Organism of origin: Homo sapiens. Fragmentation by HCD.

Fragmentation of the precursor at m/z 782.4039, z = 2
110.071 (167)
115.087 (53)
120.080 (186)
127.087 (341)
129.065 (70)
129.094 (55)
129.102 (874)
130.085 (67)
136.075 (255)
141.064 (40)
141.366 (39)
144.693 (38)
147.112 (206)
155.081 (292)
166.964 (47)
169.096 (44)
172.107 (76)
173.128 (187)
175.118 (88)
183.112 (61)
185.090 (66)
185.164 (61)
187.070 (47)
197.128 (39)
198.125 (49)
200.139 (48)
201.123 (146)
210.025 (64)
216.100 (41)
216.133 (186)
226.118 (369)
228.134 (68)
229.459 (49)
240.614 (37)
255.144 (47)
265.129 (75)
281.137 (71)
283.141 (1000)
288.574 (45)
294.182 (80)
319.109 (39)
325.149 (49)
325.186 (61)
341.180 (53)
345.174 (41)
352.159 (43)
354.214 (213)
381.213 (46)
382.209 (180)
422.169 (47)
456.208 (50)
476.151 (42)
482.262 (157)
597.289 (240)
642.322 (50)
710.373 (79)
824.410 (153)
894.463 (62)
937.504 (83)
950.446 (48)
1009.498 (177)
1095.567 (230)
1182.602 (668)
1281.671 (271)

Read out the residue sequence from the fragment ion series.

The neutral mass calculated from the precursor m/z 782.4039 and charge 2+ is 1562.793 Da.

y-ion series, C-terminus onward, starting at 19.018 (water plus a proton):
y2 294.182: +275.164 = a gap that may be F + K (this step gives no order)
y3 381.213: +87.031 = S
y4 482.262: +101.049 = T
y5 597.289: +115.027 = D
y6 710.373: +113.084 = L/I
y7 824.410: +114.037 = N
y8 937.504: +113.094 = L/I
y10 1095.567: +158.063 = a gap that may be A + S, or G + T (this step gives no order)
y11 1182.602: +87.035 = S
y12 1281.671: +99.069 = V
Difference between MH+ and the last y ion: 282.13 = a stretch of undetermined residues

The b series is read from the N-terminus and starts from a proton (1.007):
b2 155.081: +154.074 = a gap that may be G + P (this step gives no order)
b3 283.141: +128.060 = Q
b4 382.209: +99.068 = V

From these steps alone: [154.074]QVS[158.063]LNLDTS[275.164]. L is written for L/I.

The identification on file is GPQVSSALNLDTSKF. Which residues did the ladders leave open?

GP accounts for the 154.074 gap (calc. 154.074).
SA accounts for the 158.063 gap (calc. 158.069).
KF accounts for the 275.164 gap (calc. 275.163).
Its calculated mass is 1562.794 Da, and the precursor gives 1562.793.

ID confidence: 99%
Assigned peaks: [(120.08, "imm. F"), (127.09, "a2"), (155.08, "b2"), (198.13, "internal PQ-CO"), (200.14, "internal QV-CO"), (216.13, "internal SK"), (226.12, "internal PQ"), (228.13, "internal QV"), (255.14, "a3"), (265.13, "b3-H2O"), (283.14, "b3"), (294.18, "y2"), (325.19, "internal PQV"), (354.21, "a4"), (381.21, "y3"), (382.21, "b4"), (482.26, "y4"), (597.29, "y5"), (710.37, "y6"), (824.41, "y7"), (937.50, "y8"), (1095.57, "y10"), (1182.60, "y11"), (1281.67, "y12")]